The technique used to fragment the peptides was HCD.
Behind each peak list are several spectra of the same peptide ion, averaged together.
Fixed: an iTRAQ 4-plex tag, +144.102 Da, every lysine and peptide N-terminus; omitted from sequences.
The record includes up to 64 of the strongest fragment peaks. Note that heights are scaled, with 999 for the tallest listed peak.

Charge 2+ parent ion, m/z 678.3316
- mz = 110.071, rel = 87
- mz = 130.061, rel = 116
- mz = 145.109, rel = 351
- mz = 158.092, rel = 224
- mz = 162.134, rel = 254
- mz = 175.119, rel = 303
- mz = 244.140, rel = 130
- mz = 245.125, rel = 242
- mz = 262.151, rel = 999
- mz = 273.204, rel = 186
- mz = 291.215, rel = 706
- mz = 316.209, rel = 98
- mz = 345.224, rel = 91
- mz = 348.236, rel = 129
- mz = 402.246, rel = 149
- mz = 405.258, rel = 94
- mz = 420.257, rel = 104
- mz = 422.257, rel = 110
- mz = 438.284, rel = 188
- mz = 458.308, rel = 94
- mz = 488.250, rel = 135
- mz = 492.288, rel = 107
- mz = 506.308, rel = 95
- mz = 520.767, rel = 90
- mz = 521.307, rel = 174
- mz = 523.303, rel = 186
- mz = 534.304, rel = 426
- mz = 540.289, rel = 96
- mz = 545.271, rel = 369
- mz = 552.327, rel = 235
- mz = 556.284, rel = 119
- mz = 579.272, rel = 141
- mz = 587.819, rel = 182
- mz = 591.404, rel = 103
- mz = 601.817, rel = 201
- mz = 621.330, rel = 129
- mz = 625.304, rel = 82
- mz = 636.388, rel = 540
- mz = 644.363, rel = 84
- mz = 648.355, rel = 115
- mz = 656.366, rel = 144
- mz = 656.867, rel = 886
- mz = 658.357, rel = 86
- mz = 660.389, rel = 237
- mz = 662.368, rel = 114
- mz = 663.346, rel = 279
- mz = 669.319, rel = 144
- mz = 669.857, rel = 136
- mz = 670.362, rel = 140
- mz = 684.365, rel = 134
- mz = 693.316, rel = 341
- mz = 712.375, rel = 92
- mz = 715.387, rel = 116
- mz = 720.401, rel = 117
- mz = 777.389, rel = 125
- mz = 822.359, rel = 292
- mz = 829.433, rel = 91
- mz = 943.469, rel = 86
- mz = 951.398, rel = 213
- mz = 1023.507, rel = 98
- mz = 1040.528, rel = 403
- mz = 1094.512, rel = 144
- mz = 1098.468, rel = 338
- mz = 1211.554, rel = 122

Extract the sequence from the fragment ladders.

Precursor: m/z 678.3316; charge: 2+; neutral mass: 1354.649 Da.

With water plus a proton (19.018) as the starting point, the y ladder from the C-terminus reads:
y1 175.119: +156.101 = R
y2 262.151: +87.032 = S
y(n) 579.272: +317.121 = a gap consistent with M + W
y(n) 693.316: +114.044 = N
y(n) 822.359: +129.043 = E
y(n) 951.398: +129.039 = E
y(n) 1098.468: +147.070 = F
From the end of the y ladder to the whole peptide (MH+): 257.19 = L/I with the terminal +144.10

Take a proton (1.007) as the start and read the b series from the N-terminus:
b2 405.258: +404.251 = a gap consistent with F + L/I, after taking off the terminal +144.10
b3 534.304: +129.046 = E
b4 663.346: +129.042 = E
b5 777.389: +114.043 = N
b(n) 1094.512: +317.123 = a gap consistent with M + W
MH+ - H2O - last b ion: 243.13 = a gap consistent with R + S

Result: LFEEN[317.123 Da]SR, incomplete where a mass is shown. Each L may be isoleucine.

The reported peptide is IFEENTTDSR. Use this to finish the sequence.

Gap 317.123 -> TTD (317.122)
The whole peptide comes to 1354.649 Da, against 1354.649 measured.

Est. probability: 0.99
Peak annotations:
145.109  whole tag
158.092  y1-NH3
175.119  y1
244.140  y2-H2O
245.125  y2-NH3
262.151  y2
405.258  b2
506.308  a3
534.304  b3
579.272  y5
663.346  b4
693.316  y6
777.389  b5
822.359  y7
951.398  y8
1094.512  b8
1098.468  y9